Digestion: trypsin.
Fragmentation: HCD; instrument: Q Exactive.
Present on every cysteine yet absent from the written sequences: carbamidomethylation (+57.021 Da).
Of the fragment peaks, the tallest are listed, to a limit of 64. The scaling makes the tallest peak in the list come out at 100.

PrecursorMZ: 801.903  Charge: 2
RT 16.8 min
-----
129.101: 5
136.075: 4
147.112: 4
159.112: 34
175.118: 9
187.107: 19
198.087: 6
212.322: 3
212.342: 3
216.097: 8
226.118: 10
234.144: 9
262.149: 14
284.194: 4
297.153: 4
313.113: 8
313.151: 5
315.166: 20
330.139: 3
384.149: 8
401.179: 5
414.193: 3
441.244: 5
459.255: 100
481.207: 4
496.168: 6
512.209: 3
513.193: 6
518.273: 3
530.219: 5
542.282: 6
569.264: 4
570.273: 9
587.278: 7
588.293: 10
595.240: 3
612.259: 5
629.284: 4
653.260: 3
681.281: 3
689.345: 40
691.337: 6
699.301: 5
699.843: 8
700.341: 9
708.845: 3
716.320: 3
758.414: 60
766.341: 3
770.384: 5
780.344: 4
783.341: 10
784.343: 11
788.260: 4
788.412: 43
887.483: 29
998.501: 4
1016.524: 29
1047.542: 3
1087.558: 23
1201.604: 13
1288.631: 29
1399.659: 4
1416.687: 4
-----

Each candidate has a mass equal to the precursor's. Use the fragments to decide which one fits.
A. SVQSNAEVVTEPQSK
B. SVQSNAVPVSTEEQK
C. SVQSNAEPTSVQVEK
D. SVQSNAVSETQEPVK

Option A: SVQSNAEVVTEPQSK. The counts of b and y ions that match are 17 for A, 10 for B, 12 for C and 10 for D.

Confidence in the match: almost certain, 99%
Assigned peaks: 129.101 = y1-H2O | 147.112 = y1 | 159.112 = a2 | 187.107 = b2 | 198.087 = int. QS-H2O | 216.097 = int. QS | 226.118 = int. PQ | 234.144 = y2 | 297.153 = b3-H2O | 313.151 = int. PQS | 315.166 = b3 | 330.139 = int. QSN | 401.179 = int. QSNA | 441.244 = y4-H2O | 459.255 = y4 | 569.264 = b6-H2O | 587.278 = b6 | 588.293 = y5 | 689.345 = y6 | 699.301 = b7-NH3 | 699.843 = y13-H2O++ | 700.341 = y13-NH3++ | 708.845 = y13++ | 716.320 = b7 | 788.412 = y7 | 887.483 = y8 | 1016.524 = y9 | 1087.558 = y10 | 1201.604 = y11 | 1288.631 = y12 | 1399.659 = y13-NH3 | 1416.687 = y13